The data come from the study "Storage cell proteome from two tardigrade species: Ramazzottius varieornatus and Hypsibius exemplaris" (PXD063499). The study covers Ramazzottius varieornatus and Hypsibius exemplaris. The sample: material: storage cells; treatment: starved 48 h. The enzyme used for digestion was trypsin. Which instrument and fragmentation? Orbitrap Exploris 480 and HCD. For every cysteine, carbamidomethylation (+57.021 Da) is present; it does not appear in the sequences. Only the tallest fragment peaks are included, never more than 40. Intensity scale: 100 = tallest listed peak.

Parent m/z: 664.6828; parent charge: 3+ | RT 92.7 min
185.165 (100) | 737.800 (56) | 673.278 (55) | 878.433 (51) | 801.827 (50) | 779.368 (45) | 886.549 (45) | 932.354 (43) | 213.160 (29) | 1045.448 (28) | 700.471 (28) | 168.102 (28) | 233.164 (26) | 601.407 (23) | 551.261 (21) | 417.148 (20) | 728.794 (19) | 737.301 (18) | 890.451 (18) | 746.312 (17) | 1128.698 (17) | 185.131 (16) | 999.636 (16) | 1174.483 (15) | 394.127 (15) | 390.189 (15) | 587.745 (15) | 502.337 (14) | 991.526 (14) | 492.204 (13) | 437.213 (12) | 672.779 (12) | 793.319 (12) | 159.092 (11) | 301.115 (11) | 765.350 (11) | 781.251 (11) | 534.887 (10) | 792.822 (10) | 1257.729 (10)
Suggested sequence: VIYDDEEEIWVVNLKK (confidence 99%)
Mass error: +0.7 ppm
From protein: Vitellogenin domain-containing protein (RvY_01091-1, A0A1D1UL60)
Organism: Ramazzottius varieornatus
Observed mass: 1991.027 Da
Annotated peaks:
- 185.165: a2
- 886.549: y7
- 213.160: b2
- 700.471: y6
- 601.407: y5
- 890.451: y14(2+)
- 1128.698: y9
- 999.636: y8
- 394.127: internal YDD
- 502.337: y4
- 159.092: Imm-W
- 1257.729: y10